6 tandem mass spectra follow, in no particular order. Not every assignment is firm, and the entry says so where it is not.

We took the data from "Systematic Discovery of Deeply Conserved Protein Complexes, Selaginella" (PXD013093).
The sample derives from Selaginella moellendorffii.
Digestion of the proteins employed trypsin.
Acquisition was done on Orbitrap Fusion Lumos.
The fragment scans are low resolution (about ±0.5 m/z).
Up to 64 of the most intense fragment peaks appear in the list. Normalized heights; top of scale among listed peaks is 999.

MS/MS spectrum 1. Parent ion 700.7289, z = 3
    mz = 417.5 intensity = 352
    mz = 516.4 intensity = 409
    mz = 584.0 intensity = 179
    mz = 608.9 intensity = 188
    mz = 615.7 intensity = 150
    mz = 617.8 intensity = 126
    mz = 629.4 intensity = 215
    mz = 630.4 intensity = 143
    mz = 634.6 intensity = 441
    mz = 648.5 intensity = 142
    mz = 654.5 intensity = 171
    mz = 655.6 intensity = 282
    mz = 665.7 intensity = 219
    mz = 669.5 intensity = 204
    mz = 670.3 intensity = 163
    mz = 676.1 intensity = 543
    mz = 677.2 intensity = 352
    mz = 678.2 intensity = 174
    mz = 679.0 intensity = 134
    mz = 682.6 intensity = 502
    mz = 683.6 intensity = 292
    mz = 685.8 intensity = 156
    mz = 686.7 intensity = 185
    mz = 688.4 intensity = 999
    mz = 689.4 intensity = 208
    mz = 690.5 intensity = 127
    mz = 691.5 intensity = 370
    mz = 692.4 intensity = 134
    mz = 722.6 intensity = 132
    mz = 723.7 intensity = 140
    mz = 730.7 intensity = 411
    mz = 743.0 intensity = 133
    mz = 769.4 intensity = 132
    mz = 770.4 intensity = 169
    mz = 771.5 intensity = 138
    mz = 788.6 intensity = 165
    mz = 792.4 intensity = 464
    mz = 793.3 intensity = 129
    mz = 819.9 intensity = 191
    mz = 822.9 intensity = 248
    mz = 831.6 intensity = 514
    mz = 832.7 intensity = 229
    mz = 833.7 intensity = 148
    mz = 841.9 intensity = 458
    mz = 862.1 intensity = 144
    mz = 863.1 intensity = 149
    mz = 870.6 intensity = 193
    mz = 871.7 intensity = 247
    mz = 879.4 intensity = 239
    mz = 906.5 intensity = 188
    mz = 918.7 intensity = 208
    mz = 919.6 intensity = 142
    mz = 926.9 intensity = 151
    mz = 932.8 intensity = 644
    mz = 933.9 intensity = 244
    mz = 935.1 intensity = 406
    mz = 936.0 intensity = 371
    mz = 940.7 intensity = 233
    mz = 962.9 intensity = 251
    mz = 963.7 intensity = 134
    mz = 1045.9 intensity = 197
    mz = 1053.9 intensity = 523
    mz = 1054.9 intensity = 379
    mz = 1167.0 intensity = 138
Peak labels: 417.5: y3 +ELR | 516.4: y4 +V | 615.7: y5 +V | 730.7: y6 +D | 831.6: y7 +T | 932.8: y8 +T | 1045.9: y9 +I | 722.6: y13++ | 822.9: y15++ +AE | 879.4: y16++ +I | 655.6: b6 | 770.4: b7 +D | 940.7: b9 +LG | 1053.9: b10 +I | 1167.0: b11 +I | 584.0: b11++ | 634.6: b12++ +T | 792.4: b15++ +TDV | 841.9: b16++ +V | 962.9: b18++ +EL | 676.1: b13-H2O++ | 832.7: y7 M+1 | 933.9: y8 M+1 | 1054.9: b10 M+1
Best hit: IDIIAEDLGIITTDVVELR via the M+2 peak
Certainty: very strong
Next best: none in contention
Residues the ladder does not order: I1-I3, A5-E6, L8-G9, E17-L18

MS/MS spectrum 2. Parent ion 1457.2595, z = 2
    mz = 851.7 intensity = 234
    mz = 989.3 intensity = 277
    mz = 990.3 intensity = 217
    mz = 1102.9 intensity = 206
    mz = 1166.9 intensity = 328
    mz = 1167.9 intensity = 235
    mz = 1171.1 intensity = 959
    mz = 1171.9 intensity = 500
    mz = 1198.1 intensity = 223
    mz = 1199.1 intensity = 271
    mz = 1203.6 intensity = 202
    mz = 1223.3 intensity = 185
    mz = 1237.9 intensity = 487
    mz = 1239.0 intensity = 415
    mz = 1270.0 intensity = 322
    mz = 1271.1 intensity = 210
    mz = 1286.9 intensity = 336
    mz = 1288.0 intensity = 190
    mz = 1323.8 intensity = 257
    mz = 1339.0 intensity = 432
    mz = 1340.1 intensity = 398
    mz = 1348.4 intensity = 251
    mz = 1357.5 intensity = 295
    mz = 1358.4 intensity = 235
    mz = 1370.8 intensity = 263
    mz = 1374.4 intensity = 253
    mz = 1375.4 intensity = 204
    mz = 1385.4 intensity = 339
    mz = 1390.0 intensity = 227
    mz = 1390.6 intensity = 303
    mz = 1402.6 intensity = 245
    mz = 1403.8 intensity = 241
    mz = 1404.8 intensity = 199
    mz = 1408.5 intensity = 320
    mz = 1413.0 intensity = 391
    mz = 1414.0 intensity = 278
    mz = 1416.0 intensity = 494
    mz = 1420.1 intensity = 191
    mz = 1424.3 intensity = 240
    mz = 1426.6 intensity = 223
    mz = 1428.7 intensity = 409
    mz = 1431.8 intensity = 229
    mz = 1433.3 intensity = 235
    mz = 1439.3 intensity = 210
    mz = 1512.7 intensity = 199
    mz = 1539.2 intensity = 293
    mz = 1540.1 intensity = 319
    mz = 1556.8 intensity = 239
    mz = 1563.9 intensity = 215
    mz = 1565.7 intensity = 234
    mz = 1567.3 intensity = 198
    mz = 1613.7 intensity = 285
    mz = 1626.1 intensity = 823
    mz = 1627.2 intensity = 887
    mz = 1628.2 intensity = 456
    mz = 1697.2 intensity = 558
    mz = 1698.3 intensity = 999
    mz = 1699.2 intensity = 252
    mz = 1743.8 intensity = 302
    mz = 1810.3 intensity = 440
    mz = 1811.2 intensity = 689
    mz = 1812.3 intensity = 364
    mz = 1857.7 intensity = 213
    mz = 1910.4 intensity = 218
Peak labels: 851.7: y7 | 1166.9: y10 +TDV | 1237.9: y11 +A | 1339.0: y12 +T | 1626.1: y15 +SAE | 1697.2: y16 +A | 1810.3: y17 +L | 1413.0: y26++ | 1102.9: b10 | 1286.9: b12 +LA | 1270.0: b12-NH3 | 1167.9: y10 M+1 | 1239.0: y11 M+1 | 1271.1: b12-NH3 M+1 | 1288.0: b12 M+1 | 1340.1: y12 M+1 | 1627.2: y15 M+1
Best hit: SLNIFNSNLVLASAETATDVDYATILR via the M+2 peak
Certainty: strong
Next best: none in contention
Residues the ladder does not order: L2-V10, S13-E15, T18-V20, D21-R27

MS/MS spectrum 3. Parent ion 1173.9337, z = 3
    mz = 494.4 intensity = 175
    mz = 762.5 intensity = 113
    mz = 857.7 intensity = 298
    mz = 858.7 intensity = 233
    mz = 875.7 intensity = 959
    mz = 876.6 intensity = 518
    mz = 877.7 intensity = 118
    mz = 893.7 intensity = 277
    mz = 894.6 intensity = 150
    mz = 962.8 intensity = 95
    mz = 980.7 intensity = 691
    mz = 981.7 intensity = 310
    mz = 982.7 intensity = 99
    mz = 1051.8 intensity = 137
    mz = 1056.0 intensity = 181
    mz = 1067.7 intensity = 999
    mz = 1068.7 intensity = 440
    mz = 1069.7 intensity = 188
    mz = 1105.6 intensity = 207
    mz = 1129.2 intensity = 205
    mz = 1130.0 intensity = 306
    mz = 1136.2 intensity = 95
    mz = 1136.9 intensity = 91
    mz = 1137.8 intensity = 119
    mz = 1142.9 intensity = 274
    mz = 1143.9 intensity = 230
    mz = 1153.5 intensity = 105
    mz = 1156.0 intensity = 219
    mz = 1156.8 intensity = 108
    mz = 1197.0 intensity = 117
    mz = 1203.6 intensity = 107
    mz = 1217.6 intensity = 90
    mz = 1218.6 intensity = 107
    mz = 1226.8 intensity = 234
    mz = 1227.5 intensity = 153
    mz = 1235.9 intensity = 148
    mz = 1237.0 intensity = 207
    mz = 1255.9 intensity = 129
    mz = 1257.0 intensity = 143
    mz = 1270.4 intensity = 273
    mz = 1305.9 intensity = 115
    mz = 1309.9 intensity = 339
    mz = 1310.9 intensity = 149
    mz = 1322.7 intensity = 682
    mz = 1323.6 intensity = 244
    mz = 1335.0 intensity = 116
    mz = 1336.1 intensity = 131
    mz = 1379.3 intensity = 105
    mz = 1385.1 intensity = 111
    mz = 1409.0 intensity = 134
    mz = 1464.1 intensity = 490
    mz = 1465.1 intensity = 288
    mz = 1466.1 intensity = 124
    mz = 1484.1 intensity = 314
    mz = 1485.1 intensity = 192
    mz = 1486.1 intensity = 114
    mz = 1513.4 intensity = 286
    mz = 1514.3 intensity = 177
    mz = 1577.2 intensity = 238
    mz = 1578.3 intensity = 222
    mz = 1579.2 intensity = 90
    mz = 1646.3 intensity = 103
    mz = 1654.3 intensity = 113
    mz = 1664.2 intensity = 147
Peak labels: 494.4: y4 | 894.6: y8 | 981.7: y9 +S | 1068.7: y10 +S | 1067.7: y20++ | 1322.7: y25++ | 1379.3: y26++ +I | 762.5: b8 | 875.7: b9 +I | 1142.9: b12 +PGI | 1255.9: b13 +L | 1385.1: b14 +E | 1484.1: b15 +V | 1056.0: b21++ | 1105.6: b22++ +V | 1464.1: b29++ | 1513.4: b30++ +V | 1237.0: y23-H2O++ | 857.7: b9-H2O | 1217.6: b24-H2O++ | 876.6: b9 M+1 | 982.7: y9 M+1 | 1069.7: y10 M+1 | 1143.9: b12 M+1 | 1485.1: b15 M+1
Best hit: IQGMGAGFIPGILEVGILDEVVEISSN[+0.9840]DAVEM[+15.9949]AK via the M+1 peak
Certainty: moderate
Next best: IQGMGAGFIPGILEVGILDEVVEISSNDAVEM[+15.9949]AK via the M+2 peak (very weak)

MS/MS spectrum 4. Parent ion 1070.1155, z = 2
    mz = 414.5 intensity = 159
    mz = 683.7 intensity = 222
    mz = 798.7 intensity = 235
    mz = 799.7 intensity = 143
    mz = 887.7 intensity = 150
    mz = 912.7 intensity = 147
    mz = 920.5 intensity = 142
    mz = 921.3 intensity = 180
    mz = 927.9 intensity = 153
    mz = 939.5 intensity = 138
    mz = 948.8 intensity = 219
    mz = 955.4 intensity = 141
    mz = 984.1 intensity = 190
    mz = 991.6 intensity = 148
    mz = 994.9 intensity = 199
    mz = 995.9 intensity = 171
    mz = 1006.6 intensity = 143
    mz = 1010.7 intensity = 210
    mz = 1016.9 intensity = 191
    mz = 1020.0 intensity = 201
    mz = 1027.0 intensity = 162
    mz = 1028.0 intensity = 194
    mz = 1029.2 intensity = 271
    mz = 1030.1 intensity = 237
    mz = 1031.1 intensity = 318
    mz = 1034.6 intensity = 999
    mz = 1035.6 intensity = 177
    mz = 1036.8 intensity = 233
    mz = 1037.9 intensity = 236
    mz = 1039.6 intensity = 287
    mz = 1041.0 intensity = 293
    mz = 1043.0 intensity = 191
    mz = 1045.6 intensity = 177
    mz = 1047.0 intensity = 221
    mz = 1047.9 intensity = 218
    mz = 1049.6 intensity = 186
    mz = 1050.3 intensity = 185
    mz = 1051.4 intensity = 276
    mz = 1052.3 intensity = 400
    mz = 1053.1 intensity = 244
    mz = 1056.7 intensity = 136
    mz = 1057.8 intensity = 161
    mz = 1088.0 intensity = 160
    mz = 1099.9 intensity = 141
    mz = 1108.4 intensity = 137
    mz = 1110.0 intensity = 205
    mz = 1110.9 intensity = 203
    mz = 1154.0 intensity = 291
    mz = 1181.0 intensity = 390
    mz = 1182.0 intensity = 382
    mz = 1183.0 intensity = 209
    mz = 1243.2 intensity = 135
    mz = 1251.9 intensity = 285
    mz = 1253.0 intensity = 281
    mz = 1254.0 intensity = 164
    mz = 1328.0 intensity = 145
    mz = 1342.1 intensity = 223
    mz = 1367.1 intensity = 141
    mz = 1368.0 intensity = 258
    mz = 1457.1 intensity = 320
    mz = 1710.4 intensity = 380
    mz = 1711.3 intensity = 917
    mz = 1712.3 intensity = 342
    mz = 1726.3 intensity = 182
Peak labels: 414.5: y4 | 683.7: y7 +GVL | 798.7: y8 +N[+0.9840] | 927.9: y9 +E | 1041.0: y10 +L | 1154.0: y11 +L | 1253.0: y12 +V | 1368.0: y13 +D | 1711.3: y16 +PFV | 920.5: y17++ +K | 948.8: y18++ +G | 1020.0: y20++ +AA | 887.7: b9 | 1099.9: b11 +VL | 1342.1: b13 +LE | 1457.1: b14 +N[+0.9840] | 1726.3: b17 +GVL | 799.7: y8 M+1 | 1254.0: y12 M+1 | 1712.3: y16 M+1
Best hit: TAAGKPFVDVLLEN[+0.9840]GVLPGIK
Certainty: very weak
Next best: none in contention

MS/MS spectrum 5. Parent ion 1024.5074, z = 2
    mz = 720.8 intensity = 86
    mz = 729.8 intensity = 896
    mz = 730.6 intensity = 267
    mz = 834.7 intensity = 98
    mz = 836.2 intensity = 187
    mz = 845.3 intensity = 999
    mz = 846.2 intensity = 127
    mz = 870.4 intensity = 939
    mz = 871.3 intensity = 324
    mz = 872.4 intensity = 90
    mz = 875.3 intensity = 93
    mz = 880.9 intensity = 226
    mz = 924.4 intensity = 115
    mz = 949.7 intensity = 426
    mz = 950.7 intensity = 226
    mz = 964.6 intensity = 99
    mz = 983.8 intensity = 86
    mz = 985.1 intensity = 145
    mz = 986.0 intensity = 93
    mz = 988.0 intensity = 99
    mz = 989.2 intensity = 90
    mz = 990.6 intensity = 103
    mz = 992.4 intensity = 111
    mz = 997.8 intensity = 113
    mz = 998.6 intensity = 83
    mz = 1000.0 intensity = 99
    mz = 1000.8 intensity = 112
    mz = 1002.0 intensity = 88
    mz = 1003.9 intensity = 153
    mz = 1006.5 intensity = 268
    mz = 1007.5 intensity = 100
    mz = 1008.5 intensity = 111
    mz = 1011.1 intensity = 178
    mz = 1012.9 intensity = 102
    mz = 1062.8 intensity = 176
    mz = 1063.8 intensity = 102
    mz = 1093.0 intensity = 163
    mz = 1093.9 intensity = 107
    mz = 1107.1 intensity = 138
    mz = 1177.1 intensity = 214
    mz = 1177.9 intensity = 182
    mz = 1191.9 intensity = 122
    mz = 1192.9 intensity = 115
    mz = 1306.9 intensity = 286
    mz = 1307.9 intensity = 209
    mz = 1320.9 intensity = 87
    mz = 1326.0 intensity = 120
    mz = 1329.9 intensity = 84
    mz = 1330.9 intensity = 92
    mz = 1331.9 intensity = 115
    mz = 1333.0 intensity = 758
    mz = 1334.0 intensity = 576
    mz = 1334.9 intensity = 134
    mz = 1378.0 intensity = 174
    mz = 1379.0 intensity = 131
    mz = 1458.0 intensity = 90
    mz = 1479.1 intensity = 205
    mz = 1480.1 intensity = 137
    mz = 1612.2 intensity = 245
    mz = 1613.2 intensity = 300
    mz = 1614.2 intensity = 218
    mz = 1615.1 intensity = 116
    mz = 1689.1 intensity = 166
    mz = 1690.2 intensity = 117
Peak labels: 834.7: y8 | 949.7: y9 +D | 1062.8: y10 +I | 1191.9: y11 +E | 1306.9: y12 +D | 1378.0: y13 +A | 1479.1: y14 +T | 1689.1: y16 +PL | 845.3: y16++ | 880.9: y17++ +A | 924.4: y18++ +S | 950.7: y9 M+1 | 1063.8: y10 M+1 | 1192.9: y11 M+1 | 1307.9: y12 M+1 | 1379.0: y13 M+1 | 1480.1: y14 M+1 | 1690.2: y16 M+1
Best hit: SLSAPLTADEIDAM[+15.9949]EAAAVR via the M+1 peak
Certainty: very strong
Next best: none in contention
Residues the ladder does not order: S1-L2, P5-L6, A13-R20

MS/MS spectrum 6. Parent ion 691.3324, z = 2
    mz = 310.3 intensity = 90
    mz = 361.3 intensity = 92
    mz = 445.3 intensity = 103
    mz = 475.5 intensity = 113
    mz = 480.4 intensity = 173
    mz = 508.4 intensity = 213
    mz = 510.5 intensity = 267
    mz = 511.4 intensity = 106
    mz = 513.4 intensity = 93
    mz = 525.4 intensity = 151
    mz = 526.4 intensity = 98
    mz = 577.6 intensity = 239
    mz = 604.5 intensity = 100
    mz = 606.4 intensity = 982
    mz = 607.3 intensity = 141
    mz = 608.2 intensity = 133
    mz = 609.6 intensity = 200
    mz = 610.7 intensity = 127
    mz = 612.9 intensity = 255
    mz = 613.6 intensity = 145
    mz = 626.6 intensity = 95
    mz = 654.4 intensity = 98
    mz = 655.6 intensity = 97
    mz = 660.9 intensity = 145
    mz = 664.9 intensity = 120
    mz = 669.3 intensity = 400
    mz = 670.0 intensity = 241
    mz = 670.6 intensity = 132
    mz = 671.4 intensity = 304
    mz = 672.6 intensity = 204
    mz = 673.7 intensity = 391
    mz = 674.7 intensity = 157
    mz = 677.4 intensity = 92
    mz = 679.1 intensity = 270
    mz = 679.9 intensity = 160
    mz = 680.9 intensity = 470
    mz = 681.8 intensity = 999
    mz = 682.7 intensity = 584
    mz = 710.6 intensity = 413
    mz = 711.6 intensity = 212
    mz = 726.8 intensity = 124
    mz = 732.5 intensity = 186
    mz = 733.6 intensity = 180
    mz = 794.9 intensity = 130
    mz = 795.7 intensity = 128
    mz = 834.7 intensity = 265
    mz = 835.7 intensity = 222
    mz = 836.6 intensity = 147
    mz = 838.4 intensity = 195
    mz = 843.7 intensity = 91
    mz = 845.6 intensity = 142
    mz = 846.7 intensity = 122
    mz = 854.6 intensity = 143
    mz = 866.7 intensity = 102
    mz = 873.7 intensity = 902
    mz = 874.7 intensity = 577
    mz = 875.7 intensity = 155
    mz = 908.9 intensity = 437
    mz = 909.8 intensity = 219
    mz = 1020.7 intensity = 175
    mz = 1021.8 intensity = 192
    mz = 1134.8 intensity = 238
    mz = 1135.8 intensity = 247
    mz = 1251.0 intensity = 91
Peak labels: 310.3: y2 +YK | 510.5: y4 +TV | 609.6: y5 +V | 710.6: y6 +T | 873.7: y7 +Y | 1020.7: y8 +F | 1134.8: y9 +N | 361.3: b3 +MDN | 508.4: b4 +F | 671.4: b5 +Y | 654.4: b5-NH3 | 854.6: b7-NH3 | 480.4: a4 | 681.8: prec-H2O++ | 511.4: y4 M+1 | 711.6: y6 M+1 | 874.7: y7 M+1
Best hit: MDNFYTVTVYK via the M+1 peak
Certainty: very strong
Next best: none in contention
Residues the ladder does not order: M1-D2, T8-V9, Y10-K11